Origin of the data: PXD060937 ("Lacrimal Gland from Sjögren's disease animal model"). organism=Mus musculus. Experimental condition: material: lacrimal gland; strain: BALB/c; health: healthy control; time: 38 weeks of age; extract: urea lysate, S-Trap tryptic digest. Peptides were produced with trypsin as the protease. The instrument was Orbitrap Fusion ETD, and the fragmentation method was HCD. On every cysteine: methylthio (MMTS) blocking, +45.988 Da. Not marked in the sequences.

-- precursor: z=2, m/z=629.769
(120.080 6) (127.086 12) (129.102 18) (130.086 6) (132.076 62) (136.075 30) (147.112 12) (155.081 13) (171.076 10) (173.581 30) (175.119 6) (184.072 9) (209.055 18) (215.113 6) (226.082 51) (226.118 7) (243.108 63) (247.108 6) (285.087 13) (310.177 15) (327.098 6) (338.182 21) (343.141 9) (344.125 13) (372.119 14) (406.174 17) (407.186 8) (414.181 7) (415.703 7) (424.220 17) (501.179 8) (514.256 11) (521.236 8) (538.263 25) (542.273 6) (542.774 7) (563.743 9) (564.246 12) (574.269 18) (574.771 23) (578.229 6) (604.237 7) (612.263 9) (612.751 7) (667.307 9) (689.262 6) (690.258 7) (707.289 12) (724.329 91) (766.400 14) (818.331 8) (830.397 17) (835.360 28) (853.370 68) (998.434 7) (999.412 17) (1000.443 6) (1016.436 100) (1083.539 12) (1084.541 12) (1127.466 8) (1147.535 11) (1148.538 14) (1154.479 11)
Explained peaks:
mz,ion
147.112,y1
310.177,y2
424.220,y3
538.263,y4
667.307,y5
724.329,y6
853.370,y7
1016.436,y8
243.108,b2
406.174,b3
129.102,y1-H2O
130.086,y1-NH3
521.236,y4-NH3
835.360,y7-H2O
998.434,y8-H2O
999.412,y8-NH3
1127.466,y9-NH3
563.743,y9-H2O++
226.082,b2-NH3
215.113,a2
136.075,imm(Y)
564.246,y9-H2O++ isotope
Leading candidate: NQYEGENNYK (secure, 99%)
Chemical formula: C53H75N15O21
Theoretical neutral mass: 1257.5262 Da
Bonds covered: 8 of 9
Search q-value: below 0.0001
Neutral mass: 1257.523 Da